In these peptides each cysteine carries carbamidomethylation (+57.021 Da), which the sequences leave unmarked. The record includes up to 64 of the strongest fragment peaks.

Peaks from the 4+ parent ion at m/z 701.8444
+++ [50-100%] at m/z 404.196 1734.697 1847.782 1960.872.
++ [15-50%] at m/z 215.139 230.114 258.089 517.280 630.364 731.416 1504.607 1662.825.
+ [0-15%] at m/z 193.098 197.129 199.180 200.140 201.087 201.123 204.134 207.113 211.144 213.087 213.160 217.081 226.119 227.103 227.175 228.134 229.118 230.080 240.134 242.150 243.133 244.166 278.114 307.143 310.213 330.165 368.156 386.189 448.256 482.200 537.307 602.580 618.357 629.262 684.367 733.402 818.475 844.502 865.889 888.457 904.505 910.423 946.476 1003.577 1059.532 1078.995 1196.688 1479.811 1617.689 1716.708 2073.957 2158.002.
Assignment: TEHNFCSEETVREDILLTLLPCK
Reliability: 99%
Other contenders: none
PTMs: only the fixed ones
Theoretical neutral mass: 2803.3521 Da
Error: -1.3 ppm
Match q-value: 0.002
Protein: Inactive pancreatic lipase-related protein 1 (Pnliprp1, Q5BKQ4)
Observed mass: 2803.348 Da
Order taken from the database: T1-H3, C6-D14, C22-K23
Peak assignments: internal LT-H2O = 197.129; internal IL-CO = 199.180; internal TV = 201.123; internal LP = 211.144; b2-H2O = 213.087; internal LT = 215.139; internal SE = 217.081; internal IL = 227.175; internal DI = 229.118; internal PC = 258.089; y2 = 307.143; internal ETV = 330.165; b3 = 368.156; y3 = 404.196; b4 = 482.200; y4 = 517.280; b5 = 629.262; y5 = 630.364; y6 = 731.416; y7 = 844.502; b18-H2O^2+ = 1078.995; b14 = 1734.697; b15 = 1847.782; b16 = 1960.872; b17 = 2073.957

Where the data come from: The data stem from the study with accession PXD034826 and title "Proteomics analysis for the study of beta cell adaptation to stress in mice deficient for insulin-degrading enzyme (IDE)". Source species: Mus musculus. The sample: strain: NOD; material: pancreatic islets. Proteolysis: trypsin. The measurements were made on timsTOF. These are deconvoluted peaks, so an ion of higher charge, the precursor included, can appear at its 1+ m/z.